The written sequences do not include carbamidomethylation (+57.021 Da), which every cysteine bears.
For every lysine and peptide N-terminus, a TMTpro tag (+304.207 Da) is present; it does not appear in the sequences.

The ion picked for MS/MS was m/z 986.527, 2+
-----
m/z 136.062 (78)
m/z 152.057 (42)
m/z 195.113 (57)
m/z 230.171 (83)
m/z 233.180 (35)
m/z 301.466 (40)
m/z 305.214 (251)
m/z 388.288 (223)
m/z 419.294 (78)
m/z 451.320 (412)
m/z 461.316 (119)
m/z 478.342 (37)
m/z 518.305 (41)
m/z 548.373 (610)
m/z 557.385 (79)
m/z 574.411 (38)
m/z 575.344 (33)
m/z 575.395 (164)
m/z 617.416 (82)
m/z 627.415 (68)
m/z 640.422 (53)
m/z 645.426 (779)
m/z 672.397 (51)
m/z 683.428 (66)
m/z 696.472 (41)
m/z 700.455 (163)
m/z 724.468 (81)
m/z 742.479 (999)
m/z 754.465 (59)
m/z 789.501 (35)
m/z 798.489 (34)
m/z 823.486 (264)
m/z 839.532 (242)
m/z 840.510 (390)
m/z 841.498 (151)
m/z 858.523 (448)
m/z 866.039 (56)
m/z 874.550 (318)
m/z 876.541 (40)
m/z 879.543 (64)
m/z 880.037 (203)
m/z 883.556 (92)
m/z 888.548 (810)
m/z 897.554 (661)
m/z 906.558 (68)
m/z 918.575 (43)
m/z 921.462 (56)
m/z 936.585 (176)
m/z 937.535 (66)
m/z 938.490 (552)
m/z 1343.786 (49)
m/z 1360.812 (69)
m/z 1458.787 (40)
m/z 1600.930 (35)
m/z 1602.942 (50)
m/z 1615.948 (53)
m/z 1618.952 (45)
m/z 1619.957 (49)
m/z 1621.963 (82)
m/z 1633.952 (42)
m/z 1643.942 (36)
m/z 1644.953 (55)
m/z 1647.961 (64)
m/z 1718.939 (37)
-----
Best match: RRT[+79.9663]AS[+79.9663]PPPPPK 0.99
Modified residues: phosphorylation on T3 and phosphorylation on S5; Chemical formula: C69[13C]14H142N20[15N]4O26P2; Cleavages seen: 8 of 10; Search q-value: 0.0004; Protein match: Serine/arginine repetitive matrix protein 1 (Srrm1, Q52KI8); Location: 631-641; Protein's organism: Mus musculus; Order not fixed by the main ion series: T3-S5
Marked peaks:
-----
m/z 136.062 (78) [unassigned]
m/z 152.057 (42) [unassigned]
m/z 195.113 (57) [internal PP]
m/z 230.171 (83) [unassigned]
m/z 233.180 (35) [unassigned]
m/z 301.466 (40) [unassigned]
m/z 305.214 (251) [whole tag]
m/z 388.288 (223) [unassigned]
m/z 419.294 (78) [unassigned]
m/z 451.320 (412) [y1]
m/z 461.316 (119) [b1]
m/z 478.342 (37) [unassigned]
m/z 518.305 (41) [unassigned]
m/z 548.373 (610) [y2]
m/z 557.385 (79) [unassigned]
m/z 574.411 (38) [unassigned]
m/z 575.344 (33) [unassigned]
m/z 575.395 (164) [unassigned]
m/z 617.416 (82) [b2]
m/z 627.415 (68) [y3-H2O]
m/z 640.422 (53) [unassigned]
m/z 645.426 (779) [y3]
m/z 672.397 (51) [unassigned]
m/z 683.428 (66) [unassigned]
m/z 696.472 (41) [unassigned]
m/z 700.455 (163) [b3-H3PO4]
m/z 724.468 (81) [y4-H2O]
m/z 742.479 (999) [y4]
m/z 754.465 (59) [unassigned]
m/z 789.501 (35) [unassigned]
m/z 798.489 (34) [unassigned]
m/z 823.486 (264) [unassigned]
m/z 839.532 (242) [y5]
m/z 840.510 (390) [unassigned]
m/z 841.498 (151) [unassigned]
m/z 858.523 (448) [unassigned]
m/z 866.039 (56) [unassigned]
m/z 874.550 (318) [unassigned]
m/z 876.541 (40) [unassigned]
m/z 879.543 (64) [unassigned]
m/z 880.037 (203) [unassigned]
m/z 883.556 (92) [unassigned]
m/z 888.548 (810) [unassigned]
m/z 897.554 (661) [unassigned]
m/z 906.558 (68) [unassigned]
m/z 918.575 (43) [unassigned]
m/z 921.462 (56) [unassigned]
m/z 936.585 (176) [y6]
m/z 937.535 (66) [precursor-H3PO4^2+]
m/z 938.490 (552) [b5-H3PO4]
m/z 1343.786 (49) [unassigned]
m/z 1360.812 (69) [unassigned]
m/z 1458.787 (40) [unassigned]
m/z 1600.930 (35) [unassigned]
m/z 1602.942 (50) [unassigned]
m/z 1615.948 (53) [unassigned]
m/z 1618.952 (45) [unassigned]
m/z 1619.957 (49) [unassigned]
m/z 1621.963 (82) [unassigned]
m/z 1633.952 (42) [unassigned]
m/z 1643.942 (36) [unassigned]
m/z 1644.953 (55) [unassigned]
m/z 1647.961 (64) [unassigned]
m/z 1718.939 (37) [unassigned]
-----

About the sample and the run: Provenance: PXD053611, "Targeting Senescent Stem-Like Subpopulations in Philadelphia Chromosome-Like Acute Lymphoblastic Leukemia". The sample under study is from Mus musculus. Cells were lysed, digested, desalted and labelled with TMT16, then pooled. The pool was separated by high-pH HPLC into 40 fractions concatenated to 20. Phosphopeptides were enriched with TiO2 and analysed on a Q Exactive HF. The sample was digested using trypsin. Acquired on Q Exactive HF with HCD.